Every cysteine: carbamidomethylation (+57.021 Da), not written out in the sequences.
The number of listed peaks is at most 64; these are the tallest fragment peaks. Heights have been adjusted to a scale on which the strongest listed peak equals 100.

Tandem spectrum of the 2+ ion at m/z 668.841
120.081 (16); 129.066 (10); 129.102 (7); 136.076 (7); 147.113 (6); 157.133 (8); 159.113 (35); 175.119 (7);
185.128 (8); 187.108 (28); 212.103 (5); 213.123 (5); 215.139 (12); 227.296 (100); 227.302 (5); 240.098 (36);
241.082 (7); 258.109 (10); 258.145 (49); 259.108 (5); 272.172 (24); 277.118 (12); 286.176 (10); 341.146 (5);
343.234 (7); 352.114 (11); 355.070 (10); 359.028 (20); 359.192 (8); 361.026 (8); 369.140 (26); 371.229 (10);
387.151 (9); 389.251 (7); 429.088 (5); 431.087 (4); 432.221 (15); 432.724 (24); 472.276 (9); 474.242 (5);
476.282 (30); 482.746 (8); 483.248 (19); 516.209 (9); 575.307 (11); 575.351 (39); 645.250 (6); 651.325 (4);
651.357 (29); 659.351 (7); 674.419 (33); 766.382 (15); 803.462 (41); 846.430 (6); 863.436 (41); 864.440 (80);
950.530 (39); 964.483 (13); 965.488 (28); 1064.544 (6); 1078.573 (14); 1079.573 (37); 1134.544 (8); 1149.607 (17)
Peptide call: EQEFEVVSTLR (99%)
Elemental formula: C58H93N15O21
Calculated mass: 1335.6670 Da
Explained intensity: 32%
Backbone bonds with an ion: 8 of 10
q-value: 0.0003
Protein match: Platelet-derived growth factor receptor beta (PDGFRB, P09619)
Taxon: Homo sapiens
Precursor neutral mass: 1335.667 Da
Cleavage: one end was not made by the enzyme
Order not shown by the fragments: E1-Q2, T9-L10
Fragment ions:
Imm-F: 120.081
y1: 175.119
b2-H2O: 240.098
b2-NH3: 241.082
b2: 258.109
VVS internal: 286.176
b3-H2O: 369.140
b3: 387.151
y3: 389.251
y4: 476.282
b4-H2O: 516.209
y5: 575.351
b5-H2O: 645.250
y6: 674.419
y7: 803.462
y8: 950.530
y9: 1079.573

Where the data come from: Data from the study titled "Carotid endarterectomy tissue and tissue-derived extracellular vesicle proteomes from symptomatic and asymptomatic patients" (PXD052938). Organism(s): Homo sapiens. Digestion of the proteins employed trypsin. Instrument: Orbitrap Exploris 480 (fragmentation by HCD).